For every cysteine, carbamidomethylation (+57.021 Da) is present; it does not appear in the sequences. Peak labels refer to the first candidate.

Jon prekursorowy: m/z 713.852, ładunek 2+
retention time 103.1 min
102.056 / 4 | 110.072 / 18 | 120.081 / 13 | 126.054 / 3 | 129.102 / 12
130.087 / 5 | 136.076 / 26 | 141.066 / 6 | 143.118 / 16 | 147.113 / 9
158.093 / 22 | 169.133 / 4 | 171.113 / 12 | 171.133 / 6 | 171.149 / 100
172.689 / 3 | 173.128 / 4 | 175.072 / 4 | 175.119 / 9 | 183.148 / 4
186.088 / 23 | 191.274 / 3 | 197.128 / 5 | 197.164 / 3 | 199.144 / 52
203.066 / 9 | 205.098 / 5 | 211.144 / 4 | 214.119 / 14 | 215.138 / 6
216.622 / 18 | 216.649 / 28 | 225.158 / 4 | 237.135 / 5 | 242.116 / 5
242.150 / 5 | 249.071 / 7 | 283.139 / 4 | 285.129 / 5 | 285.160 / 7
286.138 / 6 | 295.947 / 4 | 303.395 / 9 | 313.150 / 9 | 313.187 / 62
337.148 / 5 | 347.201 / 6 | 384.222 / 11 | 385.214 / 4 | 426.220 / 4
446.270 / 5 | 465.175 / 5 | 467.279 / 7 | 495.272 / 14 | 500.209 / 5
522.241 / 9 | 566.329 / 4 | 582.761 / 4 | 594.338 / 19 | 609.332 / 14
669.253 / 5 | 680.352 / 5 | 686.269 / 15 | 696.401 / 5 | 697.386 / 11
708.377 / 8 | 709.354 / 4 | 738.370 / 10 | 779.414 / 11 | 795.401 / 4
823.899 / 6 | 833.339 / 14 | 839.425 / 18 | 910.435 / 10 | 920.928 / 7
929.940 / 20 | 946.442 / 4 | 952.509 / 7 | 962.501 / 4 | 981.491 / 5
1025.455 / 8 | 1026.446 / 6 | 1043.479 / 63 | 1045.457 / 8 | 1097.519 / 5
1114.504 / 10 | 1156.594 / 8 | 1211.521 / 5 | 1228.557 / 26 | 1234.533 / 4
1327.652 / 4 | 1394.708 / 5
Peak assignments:
- y2, 249.07
- y6, 686.27
- y7, 833.34
- y8, 946.44
- y9, 1043.48
- y9(2+), 522.24
- y10, 1114.50
- y11, 1228.56
- b2, 199.14
- b3, 313.19
- b4, 384.22
- y6-NH3, 669.25
- y9-H2O, 1025.46
- y9-NH3, 1026.45
- y11-NH3, 1211.52
- a2, 171.15
- NA-CO internal, 158.09
- SD-CO internal, 175.07
- PI-CO internal, 183.15
- NA internal, 186.09
- SD internal, 203.07
- PI internal, 211.14
- VN internal, 214.12
- HV internal, 237.14
- NAP internal, 283.14
- PIFH internal, 495.27
- PIFHV internal, 594.34
- PIFHVN internal, 708.38
- imm(H), 110.07
- imm(F), 120.08
Match: VVNAPIFHVNSDD
Confidence: high, 99%
Molecular formula: C63H95N17O21 | Share of listed intensity explained: 54% | Backbone bonds with an ion: 7 of 12 | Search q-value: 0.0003 | Protein match: 2-oxoglutarate dehydrogenase complex component E1 (OGDH, Q02218) | Protein's organism: Homo sapiens | Measured neutral mass: 1425.689 Da | Termini: one end was not made by the enzyme | Residues whose order the peaks leave open: H8-S11

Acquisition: organism=Homo sapiens. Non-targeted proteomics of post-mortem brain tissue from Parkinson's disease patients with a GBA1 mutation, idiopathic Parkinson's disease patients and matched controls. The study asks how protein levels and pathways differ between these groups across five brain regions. Conditions of this sample: material: brain tissue; clinical group: idiopathic Parkinson's disease. The peptides result from digestion with trypsin. Fragmentation was carried out by HCD, with Q Exactive HF as the instrument.